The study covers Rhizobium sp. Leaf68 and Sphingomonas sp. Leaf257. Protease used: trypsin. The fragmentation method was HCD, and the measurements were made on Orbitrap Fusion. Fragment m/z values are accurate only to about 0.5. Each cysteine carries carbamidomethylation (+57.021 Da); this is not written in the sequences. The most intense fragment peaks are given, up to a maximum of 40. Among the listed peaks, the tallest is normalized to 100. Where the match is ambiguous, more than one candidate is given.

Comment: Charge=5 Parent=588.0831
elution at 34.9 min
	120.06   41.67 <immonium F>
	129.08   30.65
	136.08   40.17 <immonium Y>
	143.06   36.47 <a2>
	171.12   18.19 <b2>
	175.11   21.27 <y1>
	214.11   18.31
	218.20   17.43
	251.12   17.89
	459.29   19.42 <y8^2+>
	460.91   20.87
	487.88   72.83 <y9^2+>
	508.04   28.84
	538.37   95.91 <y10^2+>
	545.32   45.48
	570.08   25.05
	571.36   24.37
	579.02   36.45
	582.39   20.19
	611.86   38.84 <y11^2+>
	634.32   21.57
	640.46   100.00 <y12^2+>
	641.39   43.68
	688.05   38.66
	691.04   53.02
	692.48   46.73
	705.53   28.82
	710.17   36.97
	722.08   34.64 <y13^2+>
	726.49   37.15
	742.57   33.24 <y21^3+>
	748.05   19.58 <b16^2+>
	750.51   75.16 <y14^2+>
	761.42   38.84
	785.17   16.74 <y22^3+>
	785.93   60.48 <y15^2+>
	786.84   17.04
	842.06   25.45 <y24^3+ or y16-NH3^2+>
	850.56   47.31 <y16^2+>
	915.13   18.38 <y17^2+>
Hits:
1. VAGADGLKTGHTEEAGYGFTGSAEQNGRR - 99%
Modified residues: none
Theoretical neutral mass: 2935.3809 Da
Error: -0.6 ppm
Matched intensity: 56%